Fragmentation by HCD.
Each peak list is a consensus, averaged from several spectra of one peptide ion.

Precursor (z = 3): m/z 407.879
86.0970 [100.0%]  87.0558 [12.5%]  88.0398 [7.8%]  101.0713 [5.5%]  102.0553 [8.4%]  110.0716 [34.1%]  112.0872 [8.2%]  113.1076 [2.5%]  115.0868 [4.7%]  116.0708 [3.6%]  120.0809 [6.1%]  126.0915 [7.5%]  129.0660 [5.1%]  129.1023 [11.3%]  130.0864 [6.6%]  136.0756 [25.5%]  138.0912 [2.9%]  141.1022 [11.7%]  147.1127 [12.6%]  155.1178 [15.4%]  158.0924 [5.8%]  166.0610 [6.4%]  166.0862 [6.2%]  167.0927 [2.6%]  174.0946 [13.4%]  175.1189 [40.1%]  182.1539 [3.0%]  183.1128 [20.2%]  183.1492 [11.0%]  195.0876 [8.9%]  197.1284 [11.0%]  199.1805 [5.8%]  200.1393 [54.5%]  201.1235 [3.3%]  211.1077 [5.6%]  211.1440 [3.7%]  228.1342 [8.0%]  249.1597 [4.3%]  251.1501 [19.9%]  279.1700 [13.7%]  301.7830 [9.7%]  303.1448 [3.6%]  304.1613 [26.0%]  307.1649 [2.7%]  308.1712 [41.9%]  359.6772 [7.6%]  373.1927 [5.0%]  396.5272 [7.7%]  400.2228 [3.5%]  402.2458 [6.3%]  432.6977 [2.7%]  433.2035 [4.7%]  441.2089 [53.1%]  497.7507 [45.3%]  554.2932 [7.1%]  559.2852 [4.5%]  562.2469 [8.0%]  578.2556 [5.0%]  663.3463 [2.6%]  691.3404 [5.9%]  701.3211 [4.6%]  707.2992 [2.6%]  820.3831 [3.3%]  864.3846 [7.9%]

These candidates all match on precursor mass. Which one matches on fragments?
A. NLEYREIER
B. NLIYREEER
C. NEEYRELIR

B, peptide NLIYREEER.

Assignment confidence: 99%
Annotation:
imm L/I: 86.0970
a2: 200.1393
y6 2+: 441.2089
y7 2+: 497.7507
y1: 175.1189
y2: 304.1613
imm Y: 136.0756
a1: 87.0558
imm E: 102.0553
imm R-NH3: 112.0872
b2: 228.1342
y4: 562.2469
y6-NH3: 864.3846
y5 2+: 359.6772
y8 2+: 554.2932
y1-NH3: 158.0924
b2-NH3: 211.1077
int. YREE: 578.2556
y3: 433.2035
y5-NH3: 701.3211
y6-NH3 2+: 432.6977